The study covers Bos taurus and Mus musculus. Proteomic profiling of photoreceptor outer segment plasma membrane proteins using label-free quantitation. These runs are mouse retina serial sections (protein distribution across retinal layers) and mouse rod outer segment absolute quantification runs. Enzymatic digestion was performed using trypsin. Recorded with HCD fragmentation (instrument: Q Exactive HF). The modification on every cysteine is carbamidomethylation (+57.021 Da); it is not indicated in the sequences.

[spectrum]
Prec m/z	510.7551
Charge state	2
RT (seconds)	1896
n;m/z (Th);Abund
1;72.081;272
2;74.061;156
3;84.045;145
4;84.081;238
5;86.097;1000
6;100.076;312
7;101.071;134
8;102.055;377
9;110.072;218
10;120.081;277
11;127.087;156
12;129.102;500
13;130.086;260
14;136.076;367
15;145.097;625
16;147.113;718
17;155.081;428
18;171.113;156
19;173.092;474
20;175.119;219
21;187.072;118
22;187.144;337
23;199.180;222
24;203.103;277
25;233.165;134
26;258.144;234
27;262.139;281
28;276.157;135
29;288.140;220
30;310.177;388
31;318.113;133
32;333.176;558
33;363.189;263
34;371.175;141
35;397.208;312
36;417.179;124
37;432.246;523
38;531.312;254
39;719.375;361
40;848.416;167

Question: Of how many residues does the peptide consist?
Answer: Length: 10 residues.

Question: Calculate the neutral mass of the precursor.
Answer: In daltons, 1019.496, from (m/z − 1.00728) × 2.

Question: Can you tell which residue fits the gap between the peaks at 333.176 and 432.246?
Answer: Observed 99.070, residue mass 99.068, matched to valine (V).

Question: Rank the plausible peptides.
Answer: ATEGMVVADK, confident, 99%

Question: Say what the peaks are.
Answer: V immonium = 72.081, T immonium = 74.061, E-H2O immonium = 84.045, K-NH3 immonium = 84.081, E immonium = 102.055, y1-H2O = 129.102, y1-NH3 = 130.086, a2 = 145.097, y1 = 147.113, b2-H2O = 155.081, int(VA) = 171.113, b2 = 173.092, int(EG) = 187.072, y2 = 262.139, int(GMV) = 288.140, int(EGM) = 318.113, y3 = 333.176, int(EGMV) = 417.179, y4 = 432.246, y5 = 531.312, y7 = 719.375, y8 = 848.416

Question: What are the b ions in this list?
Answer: b2.